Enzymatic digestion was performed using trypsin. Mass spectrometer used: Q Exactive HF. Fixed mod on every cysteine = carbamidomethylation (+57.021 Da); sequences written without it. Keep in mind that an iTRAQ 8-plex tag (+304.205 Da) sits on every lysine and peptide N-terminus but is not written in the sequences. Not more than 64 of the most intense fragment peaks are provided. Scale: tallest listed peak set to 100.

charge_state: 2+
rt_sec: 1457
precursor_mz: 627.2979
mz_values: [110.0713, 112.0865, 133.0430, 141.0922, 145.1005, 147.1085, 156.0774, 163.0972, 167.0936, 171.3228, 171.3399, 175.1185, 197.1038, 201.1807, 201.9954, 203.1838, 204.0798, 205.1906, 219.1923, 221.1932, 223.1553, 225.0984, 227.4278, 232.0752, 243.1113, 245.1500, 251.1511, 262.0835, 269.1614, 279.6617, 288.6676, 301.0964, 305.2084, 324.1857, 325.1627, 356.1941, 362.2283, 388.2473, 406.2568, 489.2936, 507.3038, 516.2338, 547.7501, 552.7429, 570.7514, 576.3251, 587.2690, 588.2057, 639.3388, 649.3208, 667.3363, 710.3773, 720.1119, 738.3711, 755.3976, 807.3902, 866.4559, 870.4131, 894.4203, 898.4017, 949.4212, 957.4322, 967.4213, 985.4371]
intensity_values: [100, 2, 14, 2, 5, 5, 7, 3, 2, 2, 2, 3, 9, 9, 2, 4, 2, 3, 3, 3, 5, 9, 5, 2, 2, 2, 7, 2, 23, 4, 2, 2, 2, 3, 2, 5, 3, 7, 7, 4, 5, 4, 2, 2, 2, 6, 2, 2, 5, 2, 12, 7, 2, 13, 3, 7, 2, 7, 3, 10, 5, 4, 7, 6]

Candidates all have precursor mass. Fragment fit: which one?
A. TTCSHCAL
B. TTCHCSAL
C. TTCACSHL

TTCACSHL, candidate C.

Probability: 99%
Peak annotations:
  269.1614 y2
  356.1941 y3
  516.2338 y4
  587.2690 y5
  406.2568 b1
  507.3038 b2
  667.3363 b3
  738.3711 b4
  898.4017 b5
  985.4371 b6
  251.1511 y2-H2O
  489.2936 b2-H2O
  649.3208 b3-H2O
  967.4213 b6-H2O
  552.7429 b7-H2O 2+
  639.3388 a3
  710.3773 a4
  870.4131 a5
  197.1038 SH-CO internal
  204.0798 CA-CO internal
  225.0984 SH internal
  232.0752 CA internal
  262.0835 TC internal
  110.0713 Imm-H
  133.0430 Imm-C(cam)